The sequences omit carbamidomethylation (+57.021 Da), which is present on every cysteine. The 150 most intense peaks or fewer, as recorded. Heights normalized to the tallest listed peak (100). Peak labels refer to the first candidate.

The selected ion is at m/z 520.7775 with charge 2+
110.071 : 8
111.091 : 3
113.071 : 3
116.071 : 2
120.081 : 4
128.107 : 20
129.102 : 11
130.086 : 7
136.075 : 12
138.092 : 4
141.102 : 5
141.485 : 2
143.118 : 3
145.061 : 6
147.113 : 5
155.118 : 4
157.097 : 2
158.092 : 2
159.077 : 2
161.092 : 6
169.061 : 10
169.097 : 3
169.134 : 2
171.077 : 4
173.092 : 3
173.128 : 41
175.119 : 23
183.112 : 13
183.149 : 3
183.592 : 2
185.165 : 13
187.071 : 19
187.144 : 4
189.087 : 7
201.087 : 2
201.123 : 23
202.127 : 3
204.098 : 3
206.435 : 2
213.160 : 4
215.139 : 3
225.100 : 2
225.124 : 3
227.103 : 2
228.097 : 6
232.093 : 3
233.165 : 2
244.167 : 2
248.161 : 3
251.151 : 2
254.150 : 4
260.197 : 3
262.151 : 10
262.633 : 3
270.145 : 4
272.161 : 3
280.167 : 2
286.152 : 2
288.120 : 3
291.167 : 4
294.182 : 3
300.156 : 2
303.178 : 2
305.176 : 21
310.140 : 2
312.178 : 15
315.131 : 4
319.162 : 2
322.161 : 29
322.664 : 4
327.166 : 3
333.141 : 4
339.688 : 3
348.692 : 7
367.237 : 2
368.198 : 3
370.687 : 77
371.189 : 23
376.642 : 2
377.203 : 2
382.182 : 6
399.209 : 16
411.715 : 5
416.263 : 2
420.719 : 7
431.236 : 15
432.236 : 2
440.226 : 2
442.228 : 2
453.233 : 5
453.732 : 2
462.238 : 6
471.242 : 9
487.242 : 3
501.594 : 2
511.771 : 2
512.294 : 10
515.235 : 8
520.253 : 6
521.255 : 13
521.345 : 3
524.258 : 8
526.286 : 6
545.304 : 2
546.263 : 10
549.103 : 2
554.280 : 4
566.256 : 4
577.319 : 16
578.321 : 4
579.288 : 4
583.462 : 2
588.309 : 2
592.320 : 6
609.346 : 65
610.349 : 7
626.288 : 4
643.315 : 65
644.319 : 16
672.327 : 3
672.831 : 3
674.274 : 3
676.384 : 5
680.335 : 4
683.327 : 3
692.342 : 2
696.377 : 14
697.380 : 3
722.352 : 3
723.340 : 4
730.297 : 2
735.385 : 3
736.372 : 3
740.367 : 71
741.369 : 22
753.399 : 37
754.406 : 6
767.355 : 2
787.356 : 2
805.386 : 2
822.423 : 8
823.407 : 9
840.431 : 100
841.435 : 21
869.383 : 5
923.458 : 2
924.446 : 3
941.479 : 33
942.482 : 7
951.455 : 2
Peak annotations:
175.12,y(1) +R
262.15,y(2) +S
399.21,y(3) +H
512.29,y(4) +L
609.35,y(5) +P
305.18,y(5)^2
696.38,y(6) +S
348.69,y(6)^2
753.40,y(7) +G
377.20,y(7)^2
840.43,y(8) +S
420.72,y(8)^2
941.48,y(9) +T
471.24,y(9)^2
201.12,b(2) +VT
158.09,y(1)-NH3
382.18,y(3)-NH3
592.32,y(5)-NH3
339.69,y(6)-H2O^2
735.39,y(7)-H2O
736.37,y(7)-NH3
368.20,y(7)-H2O^2
822.42,y(8)-H2O
823.41,y(8)-NH3
411.72,y(8)-H2O^2
924.45,y(9)-NH3
462.24,y(9)-H2O^2
183.11,b(2)-H2O
270.15,b(3)-H2O
327.17,b(4)-H2O
173.13,a(2)
511.77,prec-H2O^2
145.06,int(SG)
161.09,int(TS-CO)
171.08,int(TS-H2O)
189.09,int(TS)
225.10,int(HS)
232.09,int(SGS)
251.15,int(LH)
333.14,int(TSGS)
110.07,Imm-H
202.13,b(2)+i
610.35,y(5)+i
697.38,y(6)+i
754.41,y(7)+i
841.44,y(8)+i
942.48,y(9)+i
Match: VTSGSPLHSR (secure)
Mass error: -0.6 ppm
Share of listed intensity explained: 45%
Bonds covered: 9 of 9
From protein: WD repeat- and FYVE domain-containing protein 4 (WDFY4, Q6ZS81)
Position in protein: 895-904
Taxon: Homo sapiens
Observed mass: 1039.540 Da

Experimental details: The sample originates from Homo sapiens. Recorded for this sample: clinical group: histologically normal; time: adult; material: B cells; extract: basic reversed-phase peptide fractionation; method: basic reversed-phase fractionation, LTQ Orbitrap Elite; fraction: 10. These are HCD spectra.